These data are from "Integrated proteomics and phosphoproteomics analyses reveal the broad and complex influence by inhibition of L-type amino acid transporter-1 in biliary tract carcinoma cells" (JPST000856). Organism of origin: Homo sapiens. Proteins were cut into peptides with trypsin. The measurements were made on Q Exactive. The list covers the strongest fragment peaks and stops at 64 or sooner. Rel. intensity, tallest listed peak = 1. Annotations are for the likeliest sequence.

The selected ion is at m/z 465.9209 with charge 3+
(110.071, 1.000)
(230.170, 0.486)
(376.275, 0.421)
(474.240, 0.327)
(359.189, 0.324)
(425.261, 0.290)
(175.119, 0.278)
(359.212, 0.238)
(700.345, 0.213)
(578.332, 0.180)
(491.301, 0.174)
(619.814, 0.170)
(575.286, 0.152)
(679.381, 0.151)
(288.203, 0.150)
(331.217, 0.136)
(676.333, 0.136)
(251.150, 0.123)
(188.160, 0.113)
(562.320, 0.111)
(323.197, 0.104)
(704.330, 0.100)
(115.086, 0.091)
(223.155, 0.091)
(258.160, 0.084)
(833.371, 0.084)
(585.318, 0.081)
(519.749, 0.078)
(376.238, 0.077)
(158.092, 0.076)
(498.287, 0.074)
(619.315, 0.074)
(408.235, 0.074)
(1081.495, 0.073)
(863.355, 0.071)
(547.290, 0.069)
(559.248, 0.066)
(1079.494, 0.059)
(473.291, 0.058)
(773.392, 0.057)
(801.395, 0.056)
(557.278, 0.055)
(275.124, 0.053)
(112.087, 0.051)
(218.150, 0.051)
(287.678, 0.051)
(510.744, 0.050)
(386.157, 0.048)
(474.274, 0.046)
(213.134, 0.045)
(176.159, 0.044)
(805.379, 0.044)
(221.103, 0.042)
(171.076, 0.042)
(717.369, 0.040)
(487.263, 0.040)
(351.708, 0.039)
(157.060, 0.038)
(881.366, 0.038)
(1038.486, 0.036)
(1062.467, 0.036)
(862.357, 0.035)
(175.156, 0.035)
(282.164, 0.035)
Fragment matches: 376.275 (y1 +K(tmt)); 491.301 (y2 +D); 578.332 (y3 +S); 679.381 (y4 +T); 359.212 (b1 +(tmt)-E); 258.160 (b2(2+) +R); 717.369 (b4 +SD); 359.189 (b4(2+)); 510.744 (b7(2+) +TSD); 473.291 (y2-18); 474.274 (y2-17); 498.287 (b2-17); 585.318 (b3-17); 700.345 (b4-17); 801.395 (b5-17); 331.217 (a1); 112.087 (R-17 immonium); 230.170 (intact tag)
Peptide call: (tmt)-ERSDTSDK(tmt)
Confidence: 99%
Runners-up: none
PTMs: a TMT 6/10/11-plex tag on the N-terminus and a TMT 6/10/11-plex tag on K8
Mass error: +0.1 ppm
Share of listed intensity explained: 37%
Precursor neutral mass: 1394.741 Da
Another precursor seems to contribute: (tmt)-EDTEEHHLR (3+), giving 175.119 (y1); 288.203 (y2); 425.261 (y3); 474.240 (b2); 562.320 (y4); 575.286 (b3); 704.330 (b4); 833.371 (b5)